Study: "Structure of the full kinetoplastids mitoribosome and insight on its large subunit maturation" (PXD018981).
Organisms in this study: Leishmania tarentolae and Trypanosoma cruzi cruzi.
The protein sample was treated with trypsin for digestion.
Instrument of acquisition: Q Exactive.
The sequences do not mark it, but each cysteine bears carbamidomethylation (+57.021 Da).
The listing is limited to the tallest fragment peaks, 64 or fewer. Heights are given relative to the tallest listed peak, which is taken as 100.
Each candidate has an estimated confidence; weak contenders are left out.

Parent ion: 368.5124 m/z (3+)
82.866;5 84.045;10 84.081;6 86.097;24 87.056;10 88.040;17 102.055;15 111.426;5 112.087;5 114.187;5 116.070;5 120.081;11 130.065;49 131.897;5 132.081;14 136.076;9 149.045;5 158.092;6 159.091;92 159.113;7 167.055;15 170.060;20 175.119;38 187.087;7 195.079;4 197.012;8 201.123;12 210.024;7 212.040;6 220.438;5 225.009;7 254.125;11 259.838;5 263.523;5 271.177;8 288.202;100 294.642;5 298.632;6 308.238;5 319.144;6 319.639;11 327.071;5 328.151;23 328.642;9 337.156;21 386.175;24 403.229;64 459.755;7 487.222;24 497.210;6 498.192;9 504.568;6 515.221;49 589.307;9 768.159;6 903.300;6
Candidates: {"NRDEWDLR": "99%"}
Molecular formula: C46H70N16O16 | Monoisotopic mass: 1102.5156 Da | Precursor mass error: -0.2 ppm | Share of listed intensity explained: 60% | Observed mass: 1102.515 Da
What each peak is: 84.05 -> imm(E-18), 86.10 -> imm(L/I), 87.06 -> a1, 88.04 -> imm(D), 102.06 -> imm(E), 112.09 -> imm(R-17), 158.09 -> y1-17, 159.09 -> imm(W), 175.12 -> y1, 254.13 -> b2-17, 271.18 -> y2-17, 288.20 -> y2, 386.18 -> b3, 403.23 -> y3, 487.22 -> a4, 497.21 -> b4-18, 498.19 -> b4-17, 515.22 -> b4, 589.31 -> y4